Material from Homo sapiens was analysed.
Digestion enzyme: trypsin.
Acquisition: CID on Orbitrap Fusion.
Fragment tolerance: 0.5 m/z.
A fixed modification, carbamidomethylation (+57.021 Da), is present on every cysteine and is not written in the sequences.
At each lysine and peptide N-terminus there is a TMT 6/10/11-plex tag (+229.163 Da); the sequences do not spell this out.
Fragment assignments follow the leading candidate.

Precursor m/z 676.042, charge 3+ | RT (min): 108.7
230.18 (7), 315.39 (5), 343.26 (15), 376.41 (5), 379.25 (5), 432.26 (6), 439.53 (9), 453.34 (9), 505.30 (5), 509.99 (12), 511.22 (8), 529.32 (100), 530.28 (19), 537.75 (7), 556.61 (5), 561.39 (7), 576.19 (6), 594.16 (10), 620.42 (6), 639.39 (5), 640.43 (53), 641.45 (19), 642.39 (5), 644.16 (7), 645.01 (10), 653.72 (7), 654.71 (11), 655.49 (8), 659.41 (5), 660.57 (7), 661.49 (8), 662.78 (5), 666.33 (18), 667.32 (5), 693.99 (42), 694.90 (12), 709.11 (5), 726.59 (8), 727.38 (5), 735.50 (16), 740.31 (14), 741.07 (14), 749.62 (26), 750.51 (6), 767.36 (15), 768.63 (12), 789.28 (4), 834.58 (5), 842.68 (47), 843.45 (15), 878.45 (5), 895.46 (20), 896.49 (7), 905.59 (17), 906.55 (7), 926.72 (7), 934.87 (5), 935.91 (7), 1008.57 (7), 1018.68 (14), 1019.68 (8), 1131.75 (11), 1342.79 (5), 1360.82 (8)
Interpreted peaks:
a1 315.39
b1 343.26
y3 432.26
b7++ 453.34
b8++ 509.99
y4 529.32
y4 isotope 530.28
y9++ 561.39
b4 640.43
b4 isotope 641.45
y5 666.33
y5 isotope 667.32
y12++ 693.99
b12++ or y13-H2O++ 749.62
y6 767.36
b6 834.58
y15++ 842.68
y7-NH3 878.45
y7 895.46
y7 isotope 896.49
b7 905.59
b7 isotope 906.55
b15++ 926.72
y8 1008.57
b8 1018.68
b8 isotope 1019.68
b9 1131.75
b11-H2O 1342.79
b11 1360.82
Ranked matches:
* LPAEPPALLQTHPPCR, high, 99%
Molecular formula: C88[13C]4H149N24[15N]O24S | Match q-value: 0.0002 | Taxon: Homo sapiens | Measured neutral mass: 2025.104 Da | Residues whose order the peaks leave open: P2-E4, P14-C15